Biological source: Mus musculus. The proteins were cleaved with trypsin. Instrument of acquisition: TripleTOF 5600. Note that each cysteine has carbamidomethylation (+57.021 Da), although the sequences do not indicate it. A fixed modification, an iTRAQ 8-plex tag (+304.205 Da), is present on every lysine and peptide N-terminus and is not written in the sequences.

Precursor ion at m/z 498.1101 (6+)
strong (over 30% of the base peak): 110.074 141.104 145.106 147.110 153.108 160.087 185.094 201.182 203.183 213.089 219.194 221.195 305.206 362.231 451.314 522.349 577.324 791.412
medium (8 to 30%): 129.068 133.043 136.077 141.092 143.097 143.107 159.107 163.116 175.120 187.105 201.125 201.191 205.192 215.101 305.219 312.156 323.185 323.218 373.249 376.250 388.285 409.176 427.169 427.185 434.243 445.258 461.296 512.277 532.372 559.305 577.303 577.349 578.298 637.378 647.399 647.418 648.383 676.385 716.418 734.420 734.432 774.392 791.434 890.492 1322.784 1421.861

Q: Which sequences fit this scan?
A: GTNVDVKVPDVDLECPDAK
Estimated probability: 99%

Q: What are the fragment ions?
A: Imm-C(cam) at 133.043; b1 at 362.231; y1 at 451.314; y2 at 522.349; b3-H2O at 559.305; b3 at 577.324; y3 at 637.378; int DVK at 647.399; b4 at 676.385; y4-H2O at 716.418; y4 at 734.432; b5-NH3 at 774.392; b5 at 791.412; b6 at 890.492; b7 at 1322.784; b8 at 1421.861